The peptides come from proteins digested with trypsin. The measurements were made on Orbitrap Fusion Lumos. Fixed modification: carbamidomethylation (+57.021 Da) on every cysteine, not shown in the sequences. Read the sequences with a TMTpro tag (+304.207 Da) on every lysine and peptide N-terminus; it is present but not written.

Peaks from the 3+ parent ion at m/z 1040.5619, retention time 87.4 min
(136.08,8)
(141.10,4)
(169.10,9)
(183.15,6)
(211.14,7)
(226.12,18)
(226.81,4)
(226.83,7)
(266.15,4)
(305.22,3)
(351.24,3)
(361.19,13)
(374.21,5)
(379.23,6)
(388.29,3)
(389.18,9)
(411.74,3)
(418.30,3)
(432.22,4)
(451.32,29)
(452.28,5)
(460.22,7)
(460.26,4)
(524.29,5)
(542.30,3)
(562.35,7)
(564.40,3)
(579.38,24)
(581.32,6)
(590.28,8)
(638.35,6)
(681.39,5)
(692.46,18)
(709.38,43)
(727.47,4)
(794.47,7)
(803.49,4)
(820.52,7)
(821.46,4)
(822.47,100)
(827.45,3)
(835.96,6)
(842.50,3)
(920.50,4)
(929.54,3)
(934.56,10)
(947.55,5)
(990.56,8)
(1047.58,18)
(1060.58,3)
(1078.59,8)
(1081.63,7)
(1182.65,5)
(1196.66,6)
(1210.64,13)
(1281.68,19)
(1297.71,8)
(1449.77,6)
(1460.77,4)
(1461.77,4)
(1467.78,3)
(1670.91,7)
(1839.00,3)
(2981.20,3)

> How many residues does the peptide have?
Residue count: 23.

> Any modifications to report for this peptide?
No modifications to list.

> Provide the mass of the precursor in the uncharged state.
The expression (m/z − 1.00728) × 3 evaluates to 3118.664 Da.

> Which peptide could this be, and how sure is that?
FEGALPAGYAPAPLYTDFNQLQK (high)

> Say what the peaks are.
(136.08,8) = immonium Y
(141.10,4) = PA-CO internal
(169.10,9) = PA internal
(183.15,6) = LP-CO internal
(211.14,7) = LP internal
(226.12,18) = PAG internal
(226.81,4) = ?
(226.83,7) = ?
(266.15,4) = PAP internal
(305.22,3) = cleaved tag
(351.24,3) = ?
(361.19,13) = ?
(374.21,5) = PLY internal
(379.23,6) = PAPL internal
(388.29,3) = ?
(389.18,9) = PAGY internal
(411.74,3) = ?
(418.30,3) = ?
(432.22,4) = ?
(451.32,29) = y1
(452.28,5) = b1
(460.22,7) = PAGYA internal
(460.26,4) = ?
(524.29,5) = ?
(542.30,3) = PAPLY internal
(562.35,7) = y2-NH3
(564.40,3) = ?
(579.38,24) = y2
(581.32,6) = b2
(590.28,8) = PLYTD internal
(638.35,6) = b3
(681.39,5) = a4
(692.46,18) = y3
(709.38,43) = b4
(727.47,4) = ?
(794.47,7) = a5
(803.49,4) = y4-NH3
(820.52,7) = y4
(821.46,4) = ?
(822.47,100) = b5
(827.45,3) = y11-NH3^2
(835.96,6) = y11^2
(842.50,3) = ?
(920.50,4) = ?
(929.54,3) = ?
(934.56,10) = y5
(947.55,5) = ?
(990.56,8) = b7
(1047.58,18) = b8
(1060.58,3) = ?
(1078.59,8) = ?
(1081.63,7) = y6
(1182.65,5) = a9
(1196.66,6) = y7
(1210.64,13) = b9
(1281.68,19) = b10
(1297.71,8) = y8
(1449.77,6) = b12
(1460.77,4) = y9
(1461.77,4) = y9 M+1
(1467.78,3) = ?
(1670.91,7) = y11
(1839.00,3) = y13
(2981.20,3) = ?

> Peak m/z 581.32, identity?
For m/z 581.32, the assignment is b2: the first 2 residues (FE), charge 1+.

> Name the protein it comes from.
Putative serine protease (Bd2535, Q6MK75), residues 129 to 151.